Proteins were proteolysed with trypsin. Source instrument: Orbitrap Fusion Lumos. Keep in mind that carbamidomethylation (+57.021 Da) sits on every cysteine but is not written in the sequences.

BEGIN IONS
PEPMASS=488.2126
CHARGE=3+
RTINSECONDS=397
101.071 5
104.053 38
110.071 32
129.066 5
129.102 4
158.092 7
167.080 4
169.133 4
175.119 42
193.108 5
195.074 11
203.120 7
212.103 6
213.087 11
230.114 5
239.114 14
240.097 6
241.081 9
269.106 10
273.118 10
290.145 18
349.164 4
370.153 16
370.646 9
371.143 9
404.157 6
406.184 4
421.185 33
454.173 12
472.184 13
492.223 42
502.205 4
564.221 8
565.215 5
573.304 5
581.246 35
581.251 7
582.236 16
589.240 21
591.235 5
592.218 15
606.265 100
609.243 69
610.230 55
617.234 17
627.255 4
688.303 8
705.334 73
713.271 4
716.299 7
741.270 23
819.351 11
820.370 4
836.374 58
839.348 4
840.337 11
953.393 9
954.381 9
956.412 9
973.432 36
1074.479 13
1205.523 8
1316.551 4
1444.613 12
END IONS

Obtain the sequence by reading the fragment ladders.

The precursor sits at m/z 488.2126 with charge 3+, so the neutral mass is 1461.616 Da.

The y ions, taken from the C-terminus, build up from water plus a proton (19.018):
y1 175.119: +156.101 = R
y2 290.145: +115.026 = D
y3 421.185: +131.040 = M
y4 492.223: +71.038 = A
y5 606.265: +114.042 = N
y6 705.334: +99.069 = V
y7 836.374: +131.040 = M
y8 973.432: +137.058 = H
y9 1074.479: +101.047 = T
y10 1205.523: +131.044 = M
From: last y ion; to: whole peptide (MH+); difference: 257.10 = maybe A + W, or C(+57.02) + P, or E + Q; order not shown

Combined: [gap 257.10]MTHMVNAMDR. These steps give only the mass of each gap.

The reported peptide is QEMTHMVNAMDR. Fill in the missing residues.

257.10 = QE (calculated 257.101)
Whole peptide: calculated 1461.616 Da, measured 1461.616.

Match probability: 99%
Fragment ions:
ion	m/z
a1	101.071
imm(M)	104.053
imm(H)	110.071
y1-17	158.092
y1	175.119
a2	230.114
int. TH	239.114
b2-18	240.097
b2-17	241.081
int. HM	269.106
y2-17	273.118
y2	290.145
int. MTH	370.153
b6-18(2+)	370.646
y3-17	404.157
y3	421.185
b4-18	472.184
y4	492.223
y5-17	589.240
y5	606.265
b5-18	609.243
b5-17	610.230
b5	627.255
y6-17	688.303
y6	705.334
b6-17	741.270
y7-17	819.351
y7	836.374
b7-18	839.348
b7-17	840.337
b8-18	953.393
b8-17	954.381
y8-17	956.412
y8	973.432
y9	1074.479
y10	1205.523
y11-18	1316.551